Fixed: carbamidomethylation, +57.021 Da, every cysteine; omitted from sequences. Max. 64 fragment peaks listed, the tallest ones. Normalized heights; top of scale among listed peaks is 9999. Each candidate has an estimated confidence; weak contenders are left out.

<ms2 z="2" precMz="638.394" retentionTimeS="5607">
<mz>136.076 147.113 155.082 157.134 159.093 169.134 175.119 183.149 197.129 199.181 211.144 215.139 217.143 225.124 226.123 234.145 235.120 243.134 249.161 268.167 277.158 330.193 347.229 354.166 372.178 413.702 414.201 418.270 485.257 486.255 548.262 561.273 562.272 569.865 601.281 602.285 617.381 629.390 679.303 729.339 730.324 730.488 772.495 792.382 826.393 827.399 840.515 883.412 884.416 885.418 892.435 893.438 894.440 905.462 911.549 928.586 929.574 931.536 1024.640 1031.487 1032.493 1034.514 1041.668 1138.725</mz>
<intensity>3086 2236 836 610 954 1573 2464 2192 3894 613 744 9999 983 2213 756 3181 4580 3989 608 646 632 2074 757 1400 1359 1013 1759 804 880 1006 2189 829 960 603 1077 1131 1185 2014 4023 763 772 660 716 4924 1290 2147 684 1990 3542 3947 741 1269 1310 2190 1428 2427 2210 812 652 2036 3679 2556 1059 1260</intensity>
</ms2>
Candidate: HPIGVLLQAISK - 99%
Mods: none; Chemical formula: C59H102N16O15; Monoisotopic mass: 1274.7711 Da; Share of listed intensity explained: 22%; Cleavages seen: 9 of 11; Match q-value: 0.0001; Protein: Protein MEMO1 (A0A8R2AJF4); Residues: 243-254; Observed mass: 1274.773 Da; Residues the ladder does not order: G4-V5, L7-Q8
Labelled peaks: [(147.113, "y1+"), (234.145, "y2+"), (347.229, "y3+"), (418.270, "y4+"), (772.495, "y7+"), (928.586, "y9+"), (1041.668, "y10+"), (1138.725, "y11+"), (569.865, "y11++"), (235.120, "b2+"), (617.381, "b6+"), (330.193, "b3-H2O+"), (840.515, "b8-H2O+"), (911.549, "b9-H2O+"), (1024.640, "b10-H2O+"), (629.390, "precursor-H2O++"), (268.167, "internal-PIG")]
Likely also present: ELEILMMQNR (2+), giving y1+ 175.119, b2+ 243.134, b3+ 372.178, y4+ 548.262, y5+ 679.303, y6+ 792.382, y8+ 1034.514

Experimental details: Origin (species): Bombyx mori. The sample: material: whole animal; time: egg, freshly laid (white); stage: egg. Enzyme: trypsin. The peptide ions were fragmented by HCD; the mass spectrometer was Orbitrap Exploris 480.